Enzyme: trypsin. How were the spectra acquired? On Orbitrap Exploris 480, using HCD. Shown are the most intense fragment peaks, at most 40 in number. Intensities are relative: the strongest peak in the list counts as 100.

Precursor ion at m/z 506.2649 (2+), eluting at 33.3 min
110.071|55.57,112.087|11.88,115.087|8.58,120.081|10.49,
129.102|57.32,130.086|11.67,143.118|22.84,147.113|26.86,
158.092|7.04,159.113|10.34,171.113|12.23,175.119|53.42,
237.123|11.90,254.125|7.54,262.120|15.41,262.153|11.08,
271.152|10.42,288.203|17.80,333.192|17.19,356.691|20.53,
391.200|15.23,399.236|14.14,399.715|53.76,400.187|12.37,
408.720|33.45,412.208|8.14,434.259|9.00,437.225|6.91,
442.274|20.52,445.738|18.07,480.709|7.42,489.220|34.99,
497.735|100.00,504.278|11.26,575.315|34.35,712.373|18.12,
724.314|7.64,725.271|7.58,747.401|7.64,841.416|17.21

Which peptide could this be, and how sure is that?
* AVEHALESR, high

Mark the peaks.
| m/z | ion |
|---|---|
| 175.119 | y1 |
| 262.153 | y2 |
| 504.278 | y4 |
| 575.315 | y5 |
| 712.373 | y6 |
| 356.691 | y6++ |
| 841.416 | y7 |
| 171.113 | b2 |
| 158.092 | y1-NH3 |
| 412.208 | y7-H2O++ |
| 143.118 | a2 |
| 110.071 | immonium H |
| 112.087 | immonium R-NH3 |

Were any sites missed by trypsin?
Zero missed sites.

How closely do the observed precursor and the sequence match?
With a calculated m/z of 506.2645, the error comes to +0.7 ppm.

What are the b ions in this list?
b2.

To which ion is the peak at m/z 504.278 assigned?
The peak at m/z 504.278 is y4: the last 4 residues (LESR), charge 1+.